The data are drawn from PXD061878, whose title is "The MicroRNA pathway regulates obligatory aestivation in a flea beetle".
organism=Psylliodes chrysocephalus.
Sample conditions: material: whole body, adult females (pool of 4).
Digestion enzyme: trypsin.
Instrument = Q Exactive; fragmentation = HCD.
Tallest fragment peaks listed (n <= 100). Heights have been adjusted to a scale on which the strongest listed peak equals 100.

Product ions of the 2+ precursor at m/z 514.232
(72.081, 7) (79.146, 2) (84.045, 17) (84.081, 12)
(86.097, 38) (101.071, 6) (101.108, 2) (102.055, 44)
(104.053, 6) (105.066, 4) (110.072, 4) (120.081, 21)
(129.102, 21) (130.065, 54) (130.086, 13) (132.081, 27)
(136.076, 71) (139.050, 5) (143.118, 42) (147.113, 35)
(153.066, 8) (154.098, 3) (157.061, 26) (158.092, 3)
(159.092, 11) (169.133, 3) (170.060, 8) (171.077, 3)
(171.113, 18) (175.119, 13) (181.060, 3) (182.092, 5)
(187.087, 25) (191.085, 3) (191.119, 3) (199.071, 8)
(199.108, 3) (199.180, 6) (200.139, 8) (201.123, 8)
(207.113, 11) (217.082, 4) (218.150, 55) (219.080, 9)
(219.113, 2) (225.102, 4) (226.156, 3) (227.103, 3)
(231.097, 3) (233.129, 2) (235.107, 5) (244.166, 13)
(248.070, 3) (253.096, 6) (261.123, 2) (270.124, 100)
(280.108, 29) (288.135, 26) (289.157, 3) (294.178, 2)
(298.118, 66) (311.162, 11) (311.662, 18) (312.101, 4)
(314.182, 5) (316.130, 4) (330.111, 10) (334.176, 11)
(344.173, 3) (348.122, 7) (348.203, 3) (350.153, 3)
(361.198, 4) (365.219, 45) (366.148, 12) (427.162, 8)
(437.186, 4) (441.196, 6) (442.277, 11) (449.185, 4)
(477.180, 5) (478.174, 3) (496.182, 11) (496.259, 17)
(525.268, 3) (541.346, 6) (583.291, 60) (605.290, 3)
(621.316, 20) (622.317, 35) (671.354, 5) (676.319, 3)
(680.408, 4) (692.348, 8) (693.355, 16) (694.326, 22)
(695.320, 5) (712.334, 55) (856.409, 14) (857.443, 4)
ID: EWESMFAK, 0.99
Theoretical neutral mass: 1026.4481 Da
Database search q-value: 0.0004
Protein match: Mitochondrial enolase superfamily member 1 (PSYICH_LOCUS1405, A0A9P0G2T3)
Observed mass: 1026.449 Da
Annotation:
298.118 → b2-H2O
583.291 → y5
218.150 → y2
712.334 → y6
365.219 → y3
102.055 → a1
147.113 → y1
288.135 → a2
694.326 → y6-H2O
129.102 → y1-H2O
120.081 → imm(F)
496.259 → y4
84.045 → imm(E-H2O)
130.086 → y1-NH3
84.081 → imm(K-NH3)
366.148 → int. SMF
159.092 → imm(W)
330.111 → int. ESM-H2O
200.139 → y2-H2O
201.123 → y2-NH3
427.162 → b3-H2O
348.122 → int. ESM
104.053 → imm(M)
441.196 → y7-NH3(2+)
316.130 → b2
437.186 → int. SMFA
350.153 → int. MFA
101.108 → imm(K)